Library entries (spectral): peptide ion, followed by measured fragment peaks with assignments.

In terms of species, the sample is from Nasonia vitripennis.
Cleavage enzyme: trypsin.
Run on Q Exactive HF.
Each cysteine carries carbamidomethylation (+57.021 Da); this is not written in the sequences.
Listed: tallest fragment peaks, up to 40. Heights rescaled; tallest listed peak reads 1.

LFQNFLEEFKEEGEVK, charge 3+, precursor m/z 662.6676
-----
143.118 0.300,
147.113 0.284 (y1),
171.113 0.309,
175.119 0.158,
183.149 0.234,
211.144 0.188,
233.165 1.000 (a2),
243.108 0.150 (int QN),
246.181 0.299 (y2),
261.159 0.261 (b2),
276.134 0.174 (int FQ),
373.148 0.186,
374.240 0.145,
390.176 0.135 (int FQN),
432.245 0.139 (y4),
522.314 0.323,
561.288 0.146 (y5),
647.337 0.385,
668.835 0.193 (y11^2+),
690.329 0.252 (y6),
742.369 0.230 (y12^2+),
746.406 0.218,
799.388 0.295 (y13^2+),
818.425 0.141 (y7),
832.971 0.257,
854.413 0.260 (y14-H2O^2+),
854.908 0.536 (y14-NH3^2+),
855.396 0.350,
863.417 0.184 (y14^2+),
863.924 0.224 (y14^2+ isotope),
916.513 0.186,
936.954 0.190 (y15^2+),
959.570 0.161,
965.490 0.187 (y8),
968.559 0.162,
1039.593 0.171,
1094.537 0.234 (y9),
1129.670 0.229,
1223.576 0.282 (y10),
1336.670 0.154 (y11)
-----
Certainty: 99%

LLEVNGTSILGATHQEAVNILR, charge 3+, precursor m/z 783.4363
-----
175.119 0.200 (y1),
187.144 0.179,
199.180 1.000 (a2),
201.123 0.164 (int SI),
215.139 0.153 (int LE-CO),
227.175 0.763 (b2),
234.123 0.320,
235.144 0.274,
243.133 0.174 (int LE),
262.119 0.174,
341.218 0.133 (int NIL),
356.218 0.469 (b3),
373.208 0.174,
473.277 0.261,
654.855 0.227 (y12^2+),
711.396 0.275 (y13^2+),
720.860 0.155,
811.455 0.280 (y15^2+),
814.487 0.127 (y7),
861.981 0.131 (y16^2+),
862.477 0.185 (y16^2+ isotope),
881.440 0.162,
890.488 0.419 (y17^2+),
938.500 0.158 (y18-H2O^2+),
942.546 0.185 (y8),
947.513 0.708 (y18^2+),
986.496 0.373,
988.538 0.146 (y19-NH3^2+),
997.047 0.400 (y19^2+),
1025.045 0.176,
1025.560 0.174,
1044.016 0.254,
1052.561 0.132 (y20-H2O^2+),
1061.567 0.396 (y20^2+),
1068.503 0.116,
1079.593 0.206 (y9),
1180.640 0.200 (y10),
1308.699 0.425 (y12),
1421.780 0.257 (y13),
1440.713 0.207
-----
Certainty: 99%